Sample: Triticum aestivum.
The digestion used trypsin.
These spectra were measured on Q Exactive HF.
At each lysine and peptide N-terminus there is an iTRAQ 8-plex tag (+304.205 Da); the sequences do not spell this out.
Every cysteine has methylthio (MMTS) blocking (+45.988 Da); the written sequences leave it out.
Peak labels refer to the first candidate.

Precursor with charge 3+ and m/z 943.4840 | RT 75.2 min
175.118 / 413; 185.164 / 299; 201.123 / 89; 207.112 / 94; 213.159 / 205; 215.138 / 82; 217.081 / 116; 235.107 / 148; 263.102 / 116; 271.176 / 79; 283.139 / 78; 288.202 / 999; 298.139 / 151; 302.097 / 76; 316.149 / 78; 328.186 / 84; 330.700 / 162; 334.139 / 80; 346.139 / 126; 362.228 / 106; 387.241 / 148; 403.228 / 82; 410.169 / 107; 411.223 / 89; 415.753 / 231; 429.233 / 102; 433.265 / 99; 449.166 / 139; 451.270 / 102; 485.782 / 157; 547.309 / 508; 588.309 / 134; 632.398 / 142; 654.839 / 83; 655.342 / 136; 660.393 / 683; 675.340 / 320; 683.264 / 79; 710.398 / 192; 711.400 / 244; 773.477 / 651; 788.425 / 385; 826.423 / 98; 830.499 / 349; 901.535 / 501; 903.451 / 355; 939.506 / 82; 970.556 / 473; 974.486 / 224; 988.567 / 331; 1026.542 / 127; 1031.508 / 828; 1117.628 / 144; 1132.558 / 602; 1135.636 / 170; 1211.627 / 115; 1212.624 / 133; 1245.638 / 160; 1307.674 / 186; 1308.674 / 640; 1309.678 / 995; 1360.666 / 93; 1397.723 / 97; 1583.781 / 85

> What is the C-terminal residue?
Arginine (R).

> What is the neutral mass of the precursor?
2827.430 Da, calculated as (m/z − 1.00728) × 3.

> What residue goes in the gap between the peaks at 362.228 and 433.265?
Taking the difference yields 71.037, in agreement with alanine (A), residue mass 71.037.

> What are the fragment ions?
175.118 = y1 +R, 288.202 = y2 +L, 403.228 = y3 +D, 588.309 = y5 +NA, 675.340 = y6 +S, 788.425 = y7 +L, 903.451 = y8 +D, 974.486 = y9 +A, 1031.508 = y10 +G, 1132.558 = y11 +T, 1245.638 = y12 +L, 1360.666 = y13 +D, 362.228 = b1 +G, 433.265 = b2 +A, 547.309 = b3 +N, 660.393 = b4 +L, 773.477 = b5 +L, 830.499 = b6 +G, 901.535 = b7 +A, 988.567 = b8 +S, 1135.636 = b9 +F, 1397.723 = b11 +FD, 1583.781 = b13 +AD, 271.176 = y2-NH3, 970.556 = b8-H2O, 1117.628 = b9-H2O, 632.398 = a4, 201.123 = LS internal, 207.112 = SF-CO internal, 215.138 = LT internal, 235.107 = SF internal, 263.102 = FD internal, 298.139 = DLS-H2O internal, 302.097 = DAD internal, 316.149 = DLS internal, 334.139 = FDA internal, 410.169 = FFD internal, 449.166 = FDAD internal

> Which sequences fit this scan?
GANLLGASFFDADLTGADLSNADLR
ID confidence: very strong, 99%

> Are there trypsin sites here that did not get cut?
The peptide contains none.

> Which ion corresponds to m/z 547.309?
m/z 547.309: b3, the first 3 residues (GAN), charge 1+.

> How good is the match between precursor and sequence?
The expected m/z is 943.4838, making the error +0.2 ppm.

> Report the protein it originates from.
Uncharacterized protein (LOC123077051, A0A3B6GQJ7), residues 99 to 123.